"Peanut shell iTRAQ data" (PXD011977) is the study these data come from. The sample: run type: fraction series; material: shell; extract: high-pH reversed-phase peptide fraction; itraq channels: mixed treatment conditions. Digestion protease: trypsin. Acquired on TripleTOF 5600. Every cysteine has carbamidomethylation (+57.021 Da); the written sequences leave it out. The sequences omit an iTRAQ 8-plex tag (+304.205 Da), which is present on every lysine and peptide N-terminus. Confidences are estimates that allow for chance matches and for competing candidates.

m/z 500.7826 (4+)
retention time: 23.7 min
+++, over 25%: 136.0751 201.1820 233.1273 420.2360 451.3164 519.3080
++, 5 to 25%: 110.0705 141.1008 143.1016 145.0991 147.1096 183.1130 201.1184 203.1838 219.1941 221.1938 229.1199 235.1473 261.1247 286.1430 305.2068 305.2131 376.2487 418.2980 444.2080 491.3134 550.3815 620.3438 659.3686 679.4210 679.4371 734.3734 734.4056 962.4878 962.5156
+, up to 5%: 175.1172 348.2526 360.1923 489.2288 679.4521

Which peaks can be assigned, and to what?
y1 at 451.3164, y2 at 550.3815, y3 at 679.4371, b1 at 420.2360, b2 at 519.3080, b3 at 620.3438, b5 at 734.4056, b7 at 962.5156, b4-18 at 659.3686, a2 at 491.3134, internal LD at 229.1199, internal PY-28 at 233.1273, internal PY at 261.1247, internal PYV at 360.1923, imm(Y) at 136.0751, intact tag at 305.2131

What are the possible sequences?
#1 DVTGGLDPYVEVK (firm)